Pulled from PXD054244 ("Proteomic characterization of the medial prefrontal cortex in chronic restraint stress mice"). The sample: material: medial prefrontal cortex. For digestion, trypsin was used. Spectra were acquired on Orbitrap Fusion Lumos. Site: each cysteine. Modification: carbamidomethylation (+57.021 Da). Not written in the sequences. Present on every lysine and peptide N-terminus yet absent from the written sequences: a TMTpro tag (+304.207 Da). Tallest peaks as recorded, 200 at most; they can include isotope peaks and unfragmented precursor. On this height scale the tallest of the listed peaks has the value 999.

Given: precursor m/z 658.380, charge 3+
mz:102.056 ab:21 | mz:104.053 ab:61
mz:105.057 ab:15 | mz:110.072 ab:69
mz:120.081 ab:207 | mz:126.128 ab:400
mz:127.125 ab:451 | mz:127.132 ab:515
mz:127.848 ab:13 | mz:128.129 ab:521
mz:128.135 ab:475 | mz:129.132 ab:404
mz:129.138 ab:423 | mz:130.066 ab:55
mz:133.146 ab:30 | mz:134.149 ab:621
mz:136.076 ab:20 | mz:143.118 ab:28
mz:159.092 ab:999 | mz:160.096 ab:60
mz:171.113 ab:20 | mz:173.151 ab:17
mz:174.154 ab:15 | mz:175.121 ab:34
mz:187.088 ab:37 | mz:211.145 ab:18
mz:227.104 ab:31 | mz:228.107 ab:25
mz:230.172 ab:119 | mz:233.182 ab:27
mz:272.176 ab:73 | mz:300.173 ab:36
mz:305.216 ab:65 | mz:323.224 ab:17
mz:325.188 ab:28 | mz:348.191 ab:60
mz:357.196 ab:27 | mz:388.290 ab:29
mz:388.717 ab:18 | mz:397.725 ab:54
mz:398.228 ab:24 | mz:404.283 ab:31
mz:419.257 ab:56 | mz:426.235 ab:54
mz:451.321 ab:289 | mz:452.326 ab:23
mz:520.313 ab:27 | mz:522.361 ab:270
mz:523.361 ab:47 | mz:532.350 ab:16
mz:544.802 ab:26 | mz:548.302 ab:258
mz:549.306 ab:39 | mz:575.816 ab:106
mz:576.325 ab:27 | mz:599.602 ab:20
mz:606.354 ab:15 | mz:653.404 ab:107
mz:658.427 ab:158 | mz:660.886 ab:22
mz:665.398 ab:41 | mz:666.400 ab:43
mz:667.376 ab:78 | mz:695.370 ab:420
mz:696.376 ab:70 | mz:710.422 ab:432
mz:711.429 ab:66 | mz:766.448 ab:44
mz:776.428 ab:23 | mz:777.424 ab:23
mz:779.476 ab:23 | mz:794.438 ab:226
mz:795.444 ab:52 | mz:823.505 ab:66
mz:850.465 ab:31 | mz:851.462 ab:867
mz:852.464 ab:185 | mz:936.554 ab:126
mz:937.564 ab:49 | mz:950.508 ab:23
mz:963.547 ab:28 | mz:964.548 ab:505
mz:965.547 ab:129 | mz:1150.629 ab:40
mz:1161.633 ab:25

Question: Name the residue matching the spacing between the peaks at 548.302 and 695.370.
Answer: A difference of 147.068 is observed; it matches phenylalanine (F), residue mass 147.068.

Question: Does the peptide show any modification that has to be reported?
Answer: No, there is none to report.

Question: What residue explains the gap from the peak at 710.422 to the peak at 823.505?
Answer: The step is 113.083; leucine or isoleucine (L/I) has residue mass 113.084 and matches it.

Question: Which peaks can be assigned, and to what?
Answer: 451.321 y1+ +K, 522.361 y2+ +A, 653.404 y3+ +M, 710.422 y4+ +G, 823.505 y5+ +L, 419.257 b1+ +N, 548.302 b2+ +E, 695.370 b3+ +F, 794.438 b4+ +V, 851.462 b5+ +G, 964.548 b6+ +L, 1150.629 b7+ +W, 776.428 b4-H2O+, 777.424 b4-NH3+, 520.313 a2+, 667.376 a3+, 766.448 a4+, 936.554 a6+, 143.118 int GL-CO, 171.113 int GL, 272.176 int LW-CO, 300.173 int LW, 357.196 int GLW, 102.056 immonium E, 104.053 immonium M, 120.081 immonium F, 159.092 immonium W, 305.216 whole tag, 126.128 reporter, 127.125 reporter, 127.132 reporter, 128.129 reporter, 128.135 reporter, 129.132 reporter, 129.138 reporter, 133.146 reporter, 134.149 reporter, 105.057 immonium M M+1, 160.096 immonium W M+1, 452.326 y1+ M+1, 523.361 y2+ M+1, 549.306 b2+ M+1, 696.376 b3+ M+1, 711.429 y4+ M+1, 795.444 b4+ M+1, 852.464 b5+ M+1, 937.564 a6+ M+1, 965.547 b6+ M+1

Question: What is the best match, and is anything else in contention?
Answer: NEFVGLWLGMAK
ID confidence: almost certain, 99%

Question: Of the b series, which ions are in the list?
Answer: b1, b2, b3, b4, b5, b6 and b7.

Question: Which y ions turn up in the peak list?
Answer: y1, y2, y3, y4 and y5.